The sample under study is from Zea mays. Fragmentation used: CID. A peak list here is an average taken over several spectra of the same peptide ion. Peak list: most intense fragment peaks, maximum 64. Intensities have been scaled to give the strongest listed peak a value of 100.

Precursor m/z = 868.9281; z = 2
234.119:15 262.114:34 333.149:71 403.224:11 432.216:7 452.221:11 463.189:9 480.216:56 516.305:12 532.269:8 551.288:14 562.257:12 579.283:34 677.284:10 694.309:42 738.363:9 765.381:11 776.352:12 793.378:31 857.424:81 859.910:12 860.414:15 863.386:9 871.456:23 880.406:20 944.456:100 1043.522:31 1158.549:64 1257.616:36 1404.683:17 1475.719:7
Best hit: NFAFVDVSPEDLQQK
Assignment confidence: very strong
Theoretical neutral mass: 1735.8417 Da; Bonds covered: 9 of 14
Explained peaks:
m/z 234.119: a_2
m/z 262.114: b_2
m/z 333.149: b_3
m/z 403.224: y_3
m/z 452.221: a_4
m/z 463.189: b_4-NH3
m/z 480.216: b_4
m/z 516.305: y_4
m/z 551.288: a_5
m/z 562.257: b_5-NH3
m/z 579.283: b_5
m/z 677.284: b_6-NH3
m/z 694.309: b_6
m/z 738.363: y_13++
m/z 765.381: a_7
m/z 776.352: b_7-NH3
m/z 793.378: b_7
m/z 857.424: y_7
m/z 859.910: p-H2O++
m/z 860.414: p-H2O++ iso1
m/z 863.386: b_8-NH3
m/z 880.406: b_8
m/z 944.456: y_8
m/z 1043.522: y_9
m/z 1158.549: y_10
m/z 1257.616: y_11
m/z 1404.683: y_12
m/z 1475.719: y_13